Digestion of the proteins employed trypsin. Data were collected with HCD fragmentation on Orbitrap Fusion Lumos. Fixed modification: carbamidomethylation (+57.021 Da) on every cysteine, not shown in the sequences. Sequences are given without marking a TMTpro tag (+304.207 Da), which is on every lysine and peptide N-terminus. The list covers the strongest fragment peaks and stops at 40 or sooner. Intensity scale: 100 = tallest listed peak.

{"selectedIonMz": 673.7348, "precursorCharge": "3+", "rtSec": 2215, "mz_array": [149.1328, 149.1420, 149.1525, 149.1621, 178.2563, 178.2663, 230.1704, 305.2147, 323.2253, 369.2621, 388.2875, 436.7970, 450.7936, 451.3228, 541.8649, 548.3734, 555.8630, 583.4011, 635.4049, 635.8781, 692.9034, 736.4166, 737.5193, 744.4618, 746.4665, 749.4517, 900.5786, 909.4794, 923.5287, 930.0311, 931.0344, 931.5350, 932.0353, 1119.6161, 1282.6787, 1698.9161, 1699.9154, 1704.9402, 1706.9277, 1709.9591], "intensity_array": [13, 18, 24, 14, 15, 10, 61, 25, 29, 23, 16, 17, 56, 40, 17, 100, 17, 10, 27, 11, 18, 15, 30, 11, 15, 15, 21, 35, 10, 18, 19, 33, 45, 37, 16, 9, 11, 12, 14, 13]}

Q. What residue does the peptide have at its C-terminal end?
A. Lysine, written K.

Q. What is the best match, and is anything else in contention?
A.
#1 KYPICNSPK, almost certain, 99%

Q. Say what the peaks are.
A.
451.32 y1
548.37 y2
635.40 y3
749.45 y4
909.48 y5
1119.62 y7
1282.68 y8
737.52 b1
369.26 b1 2+
900.58 b2
450.79 b2 2+
555.86 b4 2+
635.88 b5 2+
692.90 b6 2+
736.42 b7 2+
305.21 cleaved tag

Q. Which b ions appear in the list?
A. b1, b2, b4, b5, b6 and b7.

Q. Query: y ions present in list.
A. y1, y2, y3, y4, y5, y7 and y8.

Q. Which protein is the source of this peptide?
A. Receptor-type tyrosine-protein phosphatase zeta (Ptprz1, B9EKR1), residues 52 to 60.